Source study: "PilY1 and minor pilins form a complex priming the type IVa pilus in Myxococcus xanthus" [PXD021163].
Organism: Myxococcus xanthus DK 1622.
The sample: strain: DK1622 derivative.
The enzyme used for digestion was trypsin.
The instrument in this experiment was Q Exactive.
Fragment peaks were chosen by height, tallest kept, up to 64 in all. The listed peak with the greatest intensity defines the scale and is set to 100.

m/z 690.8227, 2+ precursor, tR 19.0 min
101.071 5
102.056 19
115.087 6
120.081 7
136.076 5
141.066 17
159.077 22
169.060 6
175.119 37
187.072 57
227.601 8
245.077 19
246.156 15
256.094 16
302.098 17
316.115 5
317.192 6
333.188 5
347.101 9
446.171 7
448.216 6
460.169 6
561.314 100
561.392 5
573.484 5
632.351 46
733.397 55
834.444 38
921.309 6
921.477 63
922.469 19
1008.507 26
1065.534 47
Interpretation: ADEGSSTTAPFAAR [confident]
Modifications: none; Molecular formula: C57H89N17O23; Error: -0.6 ppm; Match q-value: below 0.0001; From protein: Delta-60 repeat domain-containing protein (MXAN_6213, Q1CZ29); Protein positions: 573-586; Observed mass: 1379.631 Da
Peaks accounted for: 175.119 is y1 | 246.156 is y2 | 317.192 is y3 | 561.314 is y5 | 632.351 is y6 | 733.397 is y7 | 834.444 is y8 | 921.477 is y9 | 1008.507 is y10 | 1065.534 is y11 | 187.072 is b2 | 316.115 is b3 | 460.169 is b5 | 169.060 is b2-H2O | 159.077 is a2 | 245.077 is internal DE | 302.098 is internal DEG | 102.056 is E immonium | 120.081 is F immonium